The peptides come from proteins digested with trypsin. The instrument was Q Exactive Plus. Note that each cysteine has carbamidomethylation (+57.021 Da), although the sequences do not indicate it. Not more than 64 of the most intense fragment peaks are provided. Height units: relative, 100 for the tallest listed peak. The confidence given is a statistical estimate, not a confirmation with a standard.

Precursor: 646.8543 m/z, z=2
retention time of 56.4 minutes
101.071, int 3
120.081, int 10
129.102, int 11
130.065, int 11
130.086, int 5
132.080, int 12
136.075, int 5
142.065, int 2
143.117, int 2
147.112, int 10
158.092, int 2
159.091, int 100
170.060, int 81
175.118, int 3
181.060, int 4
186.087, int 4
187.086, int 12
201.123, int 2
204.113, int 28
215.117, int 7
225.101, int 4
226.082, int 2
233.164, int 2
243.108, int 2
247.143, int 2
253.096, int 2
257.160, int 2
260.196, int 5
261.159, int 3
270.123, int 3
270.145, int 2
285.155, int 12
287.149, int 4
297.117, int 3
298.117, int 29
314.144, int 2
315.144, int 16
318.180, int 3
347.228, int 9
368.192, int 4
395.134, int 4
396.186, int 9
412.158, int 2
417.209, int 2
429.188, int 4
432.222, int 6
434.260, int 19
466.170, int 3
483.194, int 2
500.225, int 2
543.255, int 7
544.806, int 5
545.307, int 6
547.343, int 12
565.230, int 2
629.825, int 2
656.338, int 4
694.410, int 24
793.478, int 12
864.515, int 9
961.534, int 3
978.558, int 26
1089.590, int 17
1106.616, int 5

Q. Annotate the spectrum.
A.
- 101.07: immonium Q
- 120.08: immonium F
- 129.10: y1-18
- 130.09: y1-17
- 147.11: y1
- 158.09: int. NA-28
- 159.09: immonium W
- 186.09: int. NA
- 201.12: int. LS
- 233.16: int. FL-28
- 243.11: int. QN
- 247.14: int. VF
- 260.20: y2
- 261.16: int. FL
- 285.16: int. NAV
- 287.15: a2
- 298.12: b2-17
- 314.14: int. QNA
- 315.14: b2
- 318.18: int. AVF
- 347.23: y3
- 412.16: b3-17
- 429.19: b3
- 432.22: int. NAVF
- 434.26: y4
- 483.19: b4-17
- 500.23: b4
- 544.81: y10-18^2
- 545.31: y10-18^2 iso1
- 547.34: y5
- 694.41: y6
- 793.48: y7
- 864.52: y8
- 961.53: y9-17
- 978.56: y9
- 1089.59: y10-17
- 1106.62: y10

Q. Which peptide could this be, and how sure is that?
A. WQNAVFLSSLK
How sure: 99%
Alternative assignments: -

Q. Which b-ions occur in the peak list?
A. b2, b3 and b4.

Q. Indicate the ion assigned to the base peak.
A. The m/z 159.091 peak is immonium W, meaning the immonium ion of tryptophan.